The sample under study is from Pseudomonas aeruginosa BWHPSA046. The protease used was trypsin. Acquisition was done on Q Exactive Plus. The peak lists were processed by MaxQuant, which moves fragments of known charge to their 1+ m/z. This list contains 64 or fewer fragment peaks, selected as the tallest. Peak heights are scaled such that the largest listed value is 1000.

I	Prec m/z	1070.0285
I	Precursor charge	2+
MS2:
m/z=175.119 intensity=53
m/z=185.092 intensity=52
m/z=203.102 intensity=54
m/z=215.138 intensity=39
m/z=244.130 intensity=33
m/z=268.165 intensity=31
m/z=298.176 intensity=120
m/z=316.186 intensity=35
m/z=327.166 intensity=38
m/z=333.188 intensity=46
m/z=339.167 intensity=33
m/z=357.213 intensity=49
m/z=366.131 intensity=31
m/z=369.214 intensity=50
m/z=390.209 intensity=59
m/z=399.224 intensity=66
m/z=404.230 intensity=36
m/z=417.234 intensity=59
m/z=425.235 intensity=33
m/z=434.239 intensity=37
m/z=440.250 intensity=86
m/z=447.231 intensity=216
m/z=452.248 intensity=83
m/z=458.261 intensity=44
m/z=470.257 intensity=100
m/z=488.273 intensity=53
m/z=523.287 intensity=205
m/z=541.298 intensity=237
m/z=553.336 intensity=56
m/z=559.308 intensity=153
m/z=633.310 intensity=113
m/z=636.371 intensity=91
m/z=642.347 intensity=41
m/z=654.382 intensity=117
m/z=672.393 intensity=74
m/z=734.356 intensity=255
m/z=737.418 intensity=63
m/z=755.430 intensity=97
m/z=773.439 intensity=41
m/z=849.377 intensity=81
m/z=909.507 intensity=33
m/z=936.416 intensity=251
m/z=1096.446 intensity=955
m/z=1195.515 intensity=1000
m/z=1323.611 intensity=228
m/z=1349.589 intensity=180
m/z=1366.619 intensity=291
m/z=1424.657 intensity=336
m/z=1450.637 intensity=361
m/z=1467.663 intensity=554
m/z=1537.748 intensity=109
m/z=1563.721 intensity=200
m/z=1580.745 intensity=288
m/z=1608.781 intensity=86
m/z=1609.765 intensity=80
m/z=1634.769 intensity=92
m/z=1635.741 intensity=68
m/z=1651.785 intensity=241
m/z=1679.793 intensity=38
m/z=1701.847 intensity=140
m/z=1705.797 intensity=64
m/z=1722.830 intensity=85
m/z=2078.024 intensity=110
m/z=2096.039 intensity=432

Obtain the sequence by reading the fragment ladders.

The precursor sits at m/z 1070.0285 with charge 2+, so the neutral mass is 2138.042 Da.

Take water plus a proton (19.018) as the start and read the y series from the C-terminus:
y1 175.119: +156.101 = R
y3 333.188: +158.069 = a gap (could be A + S, or G + T, in either order)
y4 390.209: +57.021 = G
y5 447.231: +57.022 = G
y6 633.310: +186.079 = W
y7 734.356: +101.046 = T
y8 849.377: +115.021 = D
y9 936.416: +87.039 = S
y10 1096.446: +160.030 = C(+57.02)
y11 1195.515: +99.069 = V
y12 1366.619: +171.104 = K(+43.01)
y13 1467.663: +101.044 = T
y14 1580.745: +113.082 = L/I
y15 1651.785: +71.040 = A
y16 1722.830: +71.045 = A
The last y ion falls 416.22 short of MH+, which corresponds to a gap, left open

From the N-terminus, the b series, with one proton (1.007) as its origin:
b2 203.102: +202.095 = a gap (could be A + M, or T + T, in either order)
b3 316.186: +113.084 = L/I
b4 417.234: +101.048 = T
b5 488.273: +71.039 = A
b6 559.308: +71.035 = A
b7 672.393: +113.085 = L/I
b8 773.439: +101.046 = T

The steps fix [gap 202.095]LTAALTK(carb)VC(cam)SDTWGG[gap 158.069]R, where a mass stands for residues that they leave open. Mass does not tell L from I, so L stands for either.

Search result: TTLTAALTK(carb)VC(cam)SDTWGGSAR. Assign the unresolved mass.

The gap of 202.095 is TT, calculated 202.095.
The gap of 158.069 is SA, calculated 158.069.
The whole peptide comes to 2138.043 Da, against 2138.042 measured.

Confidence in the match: 90%
Assignments:
- y1, 175.119
- y3, 333.188
- y4, 390.209
- y5, 447.231
- y6, 633.310
- y7, 734.356
- y8, 849.377
- y9, 936.416
- y10, 1096.446
- y11, 1195.515
- y12, 1366.619
- y13, 1467.663
- y14, 1580.745
- y15, 1651.785
- y16, 1722.830
- b2, 203.102
- b3, 316.186
- b4, 417.234
- b5, 488.273
- b6, 559.308
- b7, 672.393
- b8, 773.439
- y12-NH3, 1349.589
- y13-NH3, 1450.637
- y14-NH3, 1563.721
- y15-NH3, 1634.769
- y16-NH3, 1705.797
- b2-H2O, 185.092
- b3-H2O, 298.176
- b4-H2O, 399.224
- b5-H2O, 470.257
- b6-H2O, 541.298
- b7-H2O, 654.382
- b8-H2O, 755.430
- TL internal, 215.138
- TAA internal, 244.130
- LTAA internal, 357.213